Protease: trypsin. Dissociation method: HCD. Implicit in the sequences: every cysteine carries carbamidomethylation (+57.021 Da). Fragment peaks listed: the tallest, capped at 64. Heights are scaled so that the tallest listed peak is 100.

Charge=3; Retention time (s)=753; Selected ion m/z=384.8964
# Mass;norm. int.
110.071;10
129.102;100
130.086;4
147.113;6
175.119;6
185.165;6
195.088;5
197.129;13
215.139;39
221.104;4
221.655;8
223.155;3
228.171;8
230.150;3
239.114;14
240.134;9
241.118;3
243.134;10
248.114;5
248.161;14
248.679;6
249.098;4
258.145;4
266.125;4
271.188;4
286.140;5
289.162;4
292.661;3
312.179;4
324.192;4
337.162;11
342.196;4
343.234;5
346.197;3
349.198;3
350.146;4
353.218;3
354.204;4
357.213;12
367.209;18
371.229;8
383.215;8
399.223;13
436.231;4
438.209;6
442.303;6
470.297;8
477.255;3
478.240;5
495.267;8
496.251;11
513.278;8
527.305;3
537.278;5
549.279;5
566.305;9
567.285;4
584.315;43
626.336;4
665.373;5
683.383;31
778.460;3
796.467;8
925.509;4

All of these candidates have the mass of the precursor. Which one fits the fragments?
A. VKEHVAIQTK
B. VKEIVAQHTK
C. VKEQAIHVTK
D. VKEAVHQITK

VKEIVAQHTK, choice B. b and y ions matched in the spectrum: 7 for A, 13 for B, 7 for C and 7 for D.

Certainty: 99%
Assignments: 129.10 = y1-H2O; 584.32 = y5; 683.38 = y6; 367.21 = y3-H2O; 248.16 = y2; 357.21 = b3; 496.25 = y4-NH3; 337.16 = AQH internal; 110.07 = imm H; 566.31 = y5-H2O; 495.27 = y4-H2O; 796.47 = y7; 513.28 = y4; 228.17 = b2; 470.30 = b4; 371.23 = KEI internal; 442.30 = a4; 147.11 = y1; 438.21 = AQHT internal; 665.37 = y6-H2O; 925.51 = y8; 342.20 = y6^2; 130.09 = y1-NH3; 567.29 = y5-NH3; 436.23 = VAQH internal; 778.46 = y7-H2O; 292.66 = y5^2; 353.22 = KEI-H2O internal; 230.15 = y2-H2O; 527.31 = y9^2